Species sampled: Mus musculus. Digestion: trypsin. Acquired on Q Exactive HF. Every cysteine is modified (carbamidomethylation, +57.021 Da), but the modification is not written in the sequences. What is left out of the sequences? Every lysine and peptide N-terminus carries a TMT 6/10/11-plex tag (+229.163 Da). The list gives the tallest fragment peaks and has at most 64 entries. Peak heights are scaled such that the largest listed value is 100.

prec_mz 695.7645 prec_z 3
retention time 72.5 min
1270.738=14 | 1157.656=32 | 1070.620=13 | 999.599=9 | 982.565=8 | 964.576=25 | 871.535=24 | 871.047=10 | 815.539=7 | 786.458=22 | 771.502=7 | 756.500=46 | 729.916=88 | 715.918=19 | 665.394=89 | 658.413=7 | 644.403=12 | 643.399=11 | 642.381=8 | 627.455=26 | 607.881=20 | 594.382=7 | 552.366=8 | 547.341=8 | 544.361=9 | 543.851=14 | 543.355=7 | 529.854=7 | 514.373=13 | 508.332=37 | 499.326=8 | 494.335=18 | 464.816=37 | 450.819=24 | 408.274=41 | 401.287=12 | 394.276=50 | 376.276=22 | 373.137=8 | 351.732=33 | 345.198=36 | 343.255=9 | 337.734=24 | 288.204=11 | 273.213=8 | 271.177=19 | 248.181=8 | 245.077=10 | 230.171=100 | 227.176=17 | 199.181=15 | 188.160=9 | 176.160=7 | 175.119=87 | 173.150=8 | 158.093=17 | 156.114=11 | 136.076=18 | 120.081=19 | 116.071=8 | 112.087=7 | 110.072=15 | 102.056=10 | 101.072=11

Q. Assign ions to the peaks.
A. 101.072 = immonium Q, 102.056 = immonium E, 112.087 = immonium R-17, 158.093 = y(1)-17, 175.119 = y(1), 199.181 = internal LL-28, 227.176 = internal LL, 230.171 = whole tag, 245.077 = internal DE, 271.177 = y(2)-17, 288.204 = y(2), 345.198 = b(1), 351.732 = b(2)^2, 373.137 = internal QDE, 401.287 = y(3), 408.274 = b(3)^2, 464.816 = b(4)^2, 499.326 = b(5)-18^2, 508.332 = b(5)^2, 514.373 = y(4), 543.851 = b(6)^2, 607.881 = b(7)^2, 627.455 = y(5), 665.394 = b(8)^2, 729.916 = b(9)^2, 756.500 = y(6), 786.458 = b(10)^2, 815.539 = b(3), 871.047 = y(13)^2, 982.565 = y(8)-17, 1070.620 = y(9), 1157.656 = y(10), 1270.738 = y(11)

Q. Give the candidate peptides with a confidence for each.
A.
  DKLLSAQDEILLLR, 99%

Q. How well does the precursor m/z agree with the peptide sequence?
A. Calculated m/z 695.7610 implies an error of +5.1 ppm.

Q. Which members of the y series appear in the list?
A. y1, y2, y3, y4, y5, y6, y9, y10, y11 and y13.

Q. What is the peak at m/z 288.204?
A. m/z 288.204, ion y(2), the last 2 residues (LR), charge 1+.

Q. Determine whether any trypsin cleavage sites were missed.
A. 1 missed, following K2.